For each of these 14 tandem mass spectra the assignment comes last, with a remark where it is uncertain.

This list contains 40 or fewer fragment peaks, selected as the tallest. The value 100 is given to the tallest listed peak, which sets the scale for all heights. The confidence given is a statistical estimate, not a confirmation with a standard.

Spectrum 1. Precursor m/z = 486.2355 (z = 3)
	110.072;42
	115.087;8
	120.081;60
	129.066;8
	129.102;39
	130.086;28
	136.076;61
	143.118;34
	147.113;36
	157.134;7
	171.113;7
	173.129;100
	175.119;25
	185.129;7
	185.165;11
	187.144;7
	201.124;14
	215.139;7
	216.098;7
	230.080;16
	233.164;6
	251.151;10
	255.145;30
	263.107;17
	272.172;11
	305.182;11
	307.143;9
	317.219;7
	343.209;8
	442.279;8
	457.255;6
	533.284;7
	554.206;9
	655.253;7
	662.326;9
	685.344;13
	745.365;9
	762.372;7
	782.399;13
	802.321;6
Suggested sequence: no reliable match

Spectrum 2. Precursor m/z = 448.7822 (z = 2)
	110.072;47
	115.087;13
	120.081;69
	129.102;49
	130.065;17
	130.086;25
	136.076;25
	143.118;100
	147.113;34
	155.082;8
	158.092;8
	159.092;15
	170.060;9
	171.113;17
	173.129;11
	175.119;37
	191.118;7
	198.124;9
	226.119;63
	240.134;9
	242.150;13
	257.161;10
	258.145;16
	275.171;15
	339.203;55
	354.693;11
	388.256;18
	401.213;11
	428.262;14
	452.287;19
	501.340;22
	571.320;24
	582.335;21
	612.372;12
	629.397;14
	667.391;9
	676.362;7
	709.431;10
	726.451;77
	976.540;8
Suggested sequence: GLPQIIQK
Certainty: high, 98%
Peaks accounted for: {"a2": 143.118, "y6": 726.451, "internal LPQ": 339.203, "y1-H2O": 129.102, "y1": 147.113, "y1-NH3": 130.086, "y4": 501.340, "internal LPQI": 452.287, "y3": 388.256, "b2": 171.113, "y2-NH3": 258.145, "y2": 275.171, "y5": 629.397, "y5-NH3": 612.372, "y6-NH3": 709.431, "y2-H2O": 257.161}

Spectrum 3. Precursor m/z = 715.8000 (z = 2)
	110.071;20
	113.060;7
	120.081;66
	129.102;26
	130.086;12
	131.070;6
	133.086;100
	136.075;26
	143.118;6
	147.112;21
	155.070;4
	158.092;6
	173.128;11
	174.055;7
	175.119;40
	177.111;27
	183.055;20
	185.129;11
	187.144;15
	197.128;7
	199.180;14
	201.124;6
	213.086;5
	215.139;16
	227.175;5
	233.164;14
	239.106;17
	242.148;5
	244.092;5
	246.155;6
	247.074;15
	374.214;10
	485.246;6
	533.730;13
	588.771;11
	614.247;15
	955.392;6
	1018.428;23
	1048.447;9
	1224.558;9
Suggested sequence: no peptide assigned

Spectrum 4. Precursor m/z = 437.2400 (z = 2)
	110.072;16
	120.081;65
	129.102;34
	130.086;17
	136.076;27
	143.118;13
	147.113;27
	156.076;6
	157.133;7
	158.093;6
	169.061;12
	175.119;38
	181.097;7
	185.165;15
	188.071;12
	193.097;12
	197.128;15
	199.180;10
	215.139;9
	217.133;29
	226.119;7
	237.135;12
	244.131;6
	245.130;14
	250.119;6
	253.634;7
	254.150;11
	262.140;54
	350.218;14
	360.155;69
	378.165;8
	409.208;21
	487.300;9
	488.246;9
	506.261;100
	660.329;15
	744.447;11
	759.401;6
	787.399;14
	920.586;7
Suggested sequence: no confident match

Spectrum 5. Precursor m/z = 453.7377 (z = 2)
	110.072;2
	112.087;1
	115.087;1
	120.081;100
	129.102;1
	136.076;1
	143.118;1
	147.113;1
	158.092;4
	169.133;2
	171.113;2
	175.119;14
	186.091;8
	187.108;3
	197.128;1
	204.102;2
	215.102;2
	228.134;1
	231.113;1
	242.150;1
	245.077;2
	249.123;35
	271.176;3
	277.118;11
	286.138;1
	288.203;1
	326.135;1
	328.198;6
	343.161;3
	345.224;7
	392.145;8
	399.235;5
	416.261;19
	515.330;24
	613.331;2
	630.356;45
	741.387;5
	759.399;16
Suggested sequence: FEDVAGLR
Certainty: high, 99%
Peaks accounted for: {"imm F": 120.081, "y6": 630.356, "a2": 249.123, "y5": 515.330, "y4": 416.261, "y7": 759.399, "y1": 175.119, "b2": 277.118, "b3": 392.145, "y3": 345.224, "y3-NH3": 328.198, "y7-H2O": 741.387, "y4-NH3": 399.235, "y1-NH3": 158.092, "internal DV-CO": 187.108, "y2-NH3": 271.176, "internal DVAG": 343.161, "y6-NH3": 613.331, "internal DV": 215.102, "internal ED": 245.077, "internal VA": 171.113, "internal VA-CO": 143.118, "y2": 288.203, "imm R-NH3": 112.087, "internal VAG": 228.134, "internal DVA": 286.138, "internal AGL": 242.150}

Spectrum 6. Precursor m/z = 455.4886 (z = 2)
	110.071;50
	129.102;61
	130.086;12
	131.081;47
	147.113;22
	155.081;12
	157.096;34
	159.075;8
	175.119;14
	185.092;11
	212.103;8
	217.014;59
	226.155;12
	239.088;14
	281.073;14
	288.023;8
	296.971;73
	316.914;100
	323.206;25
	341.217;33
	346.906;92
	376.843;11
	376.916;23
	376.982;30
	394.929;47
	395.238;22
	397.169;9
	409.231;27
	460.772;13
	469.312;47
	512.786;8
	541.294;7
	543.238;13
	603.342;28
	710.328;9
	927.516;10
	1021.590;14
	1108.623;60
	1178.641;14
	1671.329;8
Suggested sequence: no reliable match

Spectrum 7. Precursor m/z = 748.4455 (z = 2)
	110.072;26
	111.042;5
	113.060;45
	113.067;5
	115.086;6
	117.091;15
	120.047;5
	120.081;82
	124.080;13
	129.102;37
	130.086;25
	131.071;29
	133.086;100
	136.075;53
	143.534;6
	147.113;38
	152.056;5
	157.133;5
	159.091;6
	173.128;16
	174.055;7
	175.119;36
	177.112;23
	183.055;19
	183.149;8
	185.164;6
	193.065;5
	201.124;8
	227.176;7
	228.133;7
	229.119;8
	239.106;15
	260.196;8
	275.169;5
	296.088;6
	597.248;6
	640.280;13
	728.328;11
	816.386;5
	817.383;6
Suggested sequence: no peptide assigned

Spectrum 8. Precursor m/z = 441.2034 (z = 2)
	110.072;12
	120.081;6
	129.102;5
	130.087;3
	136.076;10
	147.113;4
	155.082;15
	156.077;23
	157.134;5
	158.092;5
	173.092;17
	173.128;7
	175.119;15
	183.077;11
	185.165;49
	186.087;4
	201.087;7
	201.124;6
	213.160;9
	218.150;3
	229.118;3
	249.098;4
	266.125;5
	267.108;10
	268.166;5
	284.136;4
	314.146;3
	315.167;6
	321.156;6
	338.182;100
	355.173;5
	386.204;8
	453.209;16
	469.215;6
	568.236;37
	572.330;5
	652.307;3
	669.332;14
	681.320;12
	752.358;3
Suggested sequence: EAIDDYR
Certainty: high, 98%
Peaks accounted for: {"y2": 338.182, "y4": 568.236, "a2": 173.092, "y3": 453.209, "y1": 175.119, "y5": 681.320, "b2-H2O": 183.077, "imm Y": 136.076, "b2": 201.087, "internal ID-CO": 201.124, "y2-NH3": 321.156, "y1-NH3": 158.092, "internal ID": 229.118, "y6": 752.358}

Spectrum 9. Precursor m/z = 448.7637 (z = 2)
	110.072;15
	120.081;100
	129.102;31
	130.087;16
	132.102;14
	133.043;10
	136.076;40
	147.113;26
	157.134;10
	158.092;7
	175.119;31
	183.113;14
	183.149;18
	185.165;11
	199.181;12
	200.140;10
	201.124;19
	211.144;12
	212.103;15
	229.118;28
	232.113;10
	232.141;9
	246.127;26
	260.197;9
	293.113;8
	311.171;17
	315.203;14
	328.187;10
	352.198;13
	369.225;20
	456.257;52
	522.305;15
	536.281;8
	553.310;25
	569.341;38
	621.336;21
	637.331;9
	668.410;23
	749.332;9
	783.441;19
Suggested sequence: LDVLSPPR
Certainty: high, 98%
Peaks accounted for: {"y4": 456.257, "y5": 569.341, "y1": 175.119, "b2": 229.118, "y6": 668.410, "y3": 369.225, "y7": 783.441, "a2": 201.124, "y3-NH3": 352.198, "b3": 328.187, "y1-NH3": 158.092}

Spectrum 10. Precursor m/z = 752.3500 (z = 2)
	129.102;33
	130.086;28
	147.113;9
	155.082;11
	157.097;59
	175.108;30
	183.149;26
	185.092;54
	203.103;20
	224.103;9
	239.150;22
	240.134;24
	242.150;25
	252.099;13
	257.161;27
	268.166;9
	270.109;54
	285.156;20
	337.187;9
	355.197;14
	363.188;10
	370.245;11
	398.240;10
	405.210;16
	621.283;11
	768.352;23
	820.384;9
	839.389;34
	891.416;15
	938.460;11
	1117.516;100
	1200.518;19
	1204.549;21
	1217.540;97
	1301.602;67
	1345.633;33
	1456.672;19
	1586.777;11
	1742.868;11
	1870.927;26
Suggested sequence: GTKSYM[+15.9949]QLQM[+15.9949]ER
Certainty: low, 40%
Runners-up: other, low, 60%
Peaks accounted for: {"y9": 1217.540, "y10": 1345.633, "b10": 1200.518, "y6": 820.384}

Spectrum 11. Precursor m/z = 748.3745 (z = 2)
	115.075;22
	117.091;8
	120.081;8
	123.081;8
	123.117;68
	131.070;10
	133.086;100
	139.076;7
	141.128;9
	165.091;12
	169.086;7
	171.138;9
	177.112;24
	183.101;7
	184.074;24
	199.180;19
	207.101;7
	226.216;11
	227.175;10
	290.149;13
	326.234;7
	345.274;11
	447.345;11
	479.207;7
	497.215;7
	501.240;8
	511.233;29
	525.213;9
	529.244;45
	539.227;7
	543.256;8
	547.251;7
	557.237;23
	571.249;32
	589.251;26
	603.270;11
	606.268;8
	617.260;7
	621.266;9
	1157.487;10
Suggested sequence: no confident match

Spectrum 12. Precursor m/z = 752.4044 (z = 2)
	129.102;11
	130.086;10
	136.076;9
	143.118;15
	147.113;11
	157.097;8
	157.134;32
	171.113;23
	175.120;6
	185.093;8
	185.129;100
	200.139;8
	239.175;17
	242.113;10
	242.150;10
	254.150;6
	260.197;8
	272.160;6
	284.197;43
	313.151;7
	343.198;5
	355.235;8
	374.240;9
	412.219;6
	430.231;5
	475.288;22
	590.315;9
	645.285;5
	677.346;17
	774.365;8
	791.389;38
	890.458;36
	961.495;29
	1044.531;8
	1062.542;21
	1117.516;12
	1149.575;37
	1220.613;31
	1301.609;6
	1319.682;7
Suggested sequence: IAVASTAVNSDTNLK
Certainty: fairly high, 90%
Peaks accounted for: {"b2": 185.129, "b3": 284.197, "y7": 791.389, "y11": 1149.575, "y8": 890.458, "a2": 157.134, "y12": 1220.613, "y9": 961.495, "internal AV": 171.113, "y4": 475.288, "y10": 1062.542, "y6": 677.346, "internal AV-CO": 143.118, "y1-H2O": 129.102, "y1": 147.113, "internal AVA": 242.150, "y1-NH3": 130.086, "y5": 590.315, "y3": 374.240, "b4": 355.235, "y10-H2O": 1044.531, "y2": 260.197, "y7-NH3": 774.365, "y13": 1319.682, "internal TAV-H2O": 254.150, "internal TAV": 272.160}

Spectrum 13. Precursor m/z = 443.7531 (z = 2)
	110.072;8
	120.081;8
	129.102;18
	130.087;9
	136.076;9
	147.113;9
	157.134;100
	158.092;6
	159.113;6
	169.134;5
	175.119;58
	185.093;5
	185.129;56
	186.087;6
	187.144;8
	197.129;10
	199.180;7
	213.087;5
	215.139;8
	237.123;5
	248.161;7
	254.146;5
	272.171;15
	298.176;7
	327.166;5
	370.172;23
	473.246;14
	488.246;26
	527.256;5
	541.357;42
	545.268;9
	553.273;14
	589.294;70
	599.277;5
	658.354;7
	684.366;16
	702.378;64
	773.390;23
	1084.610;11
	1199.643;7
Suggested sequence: ALLTTPDR
Certainty: low, 40%
Runners-up: ALITTPDR, low, 40%; other, very low, 20%
Peaks accounted for for the first candidate: {"a2": 157.134, "y5": 589.294, "y6": 702.378, "y1": 175.119, "b2": 185.129, "y4": 488.246, "y3-NH3": 370.172, "y6-H2O": 684.366, "internal LT-H2O": 197.129, "internal LT": 215.139, "internal LT-CO": 187.144, "y1-NH3": 158.092, "internal PD": 213.087, "internal PD-CO": 185.093}

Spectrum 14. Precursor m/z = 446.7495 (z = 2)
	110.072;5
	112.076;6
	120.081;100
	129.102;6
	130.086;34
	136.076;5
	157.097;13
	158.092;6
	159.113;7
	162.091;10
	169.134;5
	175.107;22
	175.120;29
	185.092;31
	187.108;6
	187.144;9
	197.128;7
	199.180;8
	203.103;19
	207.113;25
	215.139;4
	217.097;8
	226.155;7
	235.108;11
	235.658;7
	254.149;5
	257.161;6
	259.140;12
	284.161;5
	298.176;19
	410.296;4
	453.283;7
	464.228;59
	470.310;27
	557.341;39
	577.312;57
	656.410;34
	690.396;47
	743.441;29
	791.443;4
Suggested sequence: TTLLGMTR
Certainty: high, 98%
Peaks accounted for: {"y4": 464.228, "y5": 577.312, "y6": 690.396, "b2-H2O": 185.092, "y1": 175.120, "a2": 175.107, "b2": 203.103, "b3-H2O": 298.176, "y2-NH3": 259.140, "internal TL-CO": 187.144, "internal TL-H2O": 197.128, "y1-NH3": 158.092, "y7": 791.443, "internal TL": 215.139}

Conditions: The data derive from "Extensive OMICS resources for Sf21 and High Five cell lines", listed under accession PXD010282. Species in the dataset: Spodoptera frugiperda and Trichoplusia ni. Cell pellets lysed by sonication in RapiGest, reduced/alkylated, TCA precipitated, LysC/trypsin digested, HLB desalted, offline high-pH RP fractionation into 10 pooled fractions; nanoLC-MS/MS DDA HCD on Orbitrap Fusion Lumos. The peptides result from digestion with trypsin. Processing: isotope clusters collapsed and converted to charge 1; other peaks left as measured.